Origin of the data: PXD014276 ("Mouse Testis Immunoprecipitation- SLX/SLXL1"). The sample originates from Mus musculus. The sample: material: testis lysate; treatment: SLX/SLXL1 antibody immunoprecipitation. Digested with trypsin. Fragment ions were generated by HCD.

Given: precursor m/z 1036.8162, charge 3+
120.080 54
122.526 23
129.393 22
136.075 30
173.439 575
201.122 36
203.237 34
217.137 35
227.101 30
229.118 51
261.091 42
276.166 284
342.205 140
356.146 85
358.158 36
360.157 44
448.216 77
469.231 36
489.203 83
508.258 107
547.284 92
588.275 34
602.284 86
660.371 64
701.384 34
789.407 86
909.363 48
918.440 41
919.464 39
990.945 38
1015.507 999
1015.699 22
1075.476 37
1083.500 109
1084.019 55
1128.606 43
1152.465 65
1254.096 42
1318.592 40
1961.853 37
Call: LDLMEVQNPVTHDDEN[Deamidated]EIPEEIVGDTR (leaning, 80%)
Measured neutral mass: 3107.427 Da
Peak annotations:
  276.166 y2+
  448.216 y4+
  547.284 y5+
  660.371 y6+
  789.407 y7+
  918.440 y8+
  1015.507 y9+
  508.258 y9++
  1128.606 y10+
  1083.500 y19++
  1254.096 y22++
  1318.592 y23++
  229.118 b2+
  342.205 b3+
  602.284 b5+
  990.945 b17++
  201.122 a2+
  227.101 internal PE
  261.091 internal ME
  356.146 internal PEE
  360.157 internal DLM
  469.231 internal EIPE
  489.203 internal DLME